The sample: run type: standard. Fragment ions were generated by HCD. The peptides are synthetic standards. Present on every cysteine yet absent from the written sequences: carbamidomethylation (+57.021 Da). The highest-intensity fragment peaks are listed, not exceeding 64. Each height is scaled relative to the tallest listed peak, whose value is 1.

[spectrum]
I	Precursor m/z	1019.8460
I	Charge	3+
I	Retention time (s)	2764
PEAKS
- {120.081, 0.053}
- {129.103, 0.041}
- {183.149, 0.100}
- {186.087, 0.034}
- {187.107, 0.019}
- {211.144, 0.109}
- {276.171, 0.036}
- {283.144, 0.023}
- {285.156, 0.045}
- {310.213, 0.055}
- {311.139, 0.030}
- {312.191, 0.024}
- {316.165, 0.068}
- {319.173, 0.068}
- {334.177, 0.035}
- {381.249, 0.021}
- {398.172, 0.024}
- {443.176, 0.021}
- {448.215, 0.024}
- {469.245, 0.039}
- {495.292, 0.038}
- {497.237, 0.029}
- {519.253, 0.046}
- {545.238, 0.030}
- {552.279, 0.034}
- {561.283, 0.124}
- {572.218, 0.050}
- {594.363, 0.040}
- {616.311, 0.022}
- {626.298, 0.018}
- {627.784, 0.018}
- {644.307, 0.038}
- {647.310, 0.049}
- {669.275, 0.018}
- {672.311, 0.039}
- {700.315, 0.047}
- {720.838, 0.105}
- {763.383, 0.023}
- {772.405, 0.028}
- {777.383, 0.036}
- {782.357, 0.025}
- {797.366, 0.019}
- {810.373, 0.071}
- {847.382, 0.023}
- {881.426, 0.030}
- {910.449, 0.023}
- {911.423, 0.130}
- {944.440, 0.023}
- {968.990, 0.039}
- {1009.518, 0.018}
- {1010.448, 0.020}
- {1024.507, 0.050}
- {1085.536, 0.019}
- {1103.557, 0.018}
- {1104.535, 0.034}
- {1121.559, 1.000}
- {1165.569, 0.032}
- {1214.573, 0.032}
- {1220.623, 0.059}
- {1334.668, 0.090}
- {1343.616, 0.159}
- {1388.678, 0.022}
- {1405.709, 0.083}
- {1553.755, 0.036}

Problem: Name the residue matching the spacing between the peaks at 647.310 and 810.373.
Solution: Measured gap 163.063 versus residue mass 163.063: a match to tyrosine (Y).

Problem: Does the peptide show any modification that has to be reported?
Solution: No modification to report.

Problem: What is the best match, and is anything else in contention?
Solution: VSFYFKPSEEEPLVANVPLTYQAEGSR (confidence 0.99)

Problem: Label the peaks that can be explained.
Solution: imm(F) (120.081), internal PL-CO (183.149), internal AN (186.087), b2 (187.107), internal PL (211.144), internal FK (276.171), internal FY-CO (283.144), internal VAN (285.156), internal PLV (310.213), internal FY (311.139), internal PLT (312.191), b3-H2O (316.165), y3 (319.173), b3 (334.177), internal PLVA (381.249), internal SFY (398.172), internal PSEE (443.176), y4 (448.215), a4 (469.245), internal PLVAN (495.292), b4 (497.237), y5 (519.253), internal SFYF (545.238), y10-H2O^2 (552.279), y10^2 (561.283), internal PSEEE (572.218), internal PLVANV (594.363), a5 (616.311), b5-H2O (626.298), b5 (644.307), y6 (647.310), internal PSEEEP (669.275), b11^2 (672.311), b12^2 (720.838), b6 (772.405), b13^2 (777.383), y7 (810.373), b16-H2O^2 (910.449), y8 (911.423), b17^2 (968.990), y9 (1024.507), b9 (1085.536), y10-H2O (1103.557), y10-NH3 (1104.535), y10 (1121.559), b10 (1214.573), y11 (1220.623), y12 (1334.668), b11 (1343.616), y13-NH3 (1388.678), y13 (1405.709), b13 (1553.755)

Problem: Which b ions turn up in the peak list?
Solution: b2, b3, b4, b5, b6, b9, b10, b11, b12, b13 and b17.

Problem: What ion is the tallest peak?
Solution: The peak at m/z 1121.559 is the ion y10, which here means the last 10 residues (PLTYQAEGSR), charge 1+.

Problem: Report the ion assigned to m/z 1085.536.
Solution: The ion observed at m/z 1085.536 is b9. It represents the first 9 residues (VSFYFKPSE), charge 1+.

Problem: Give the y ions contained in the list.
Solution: y3, y4, y5, y6, y7, y8, y9, y10, y11, y12 and y13.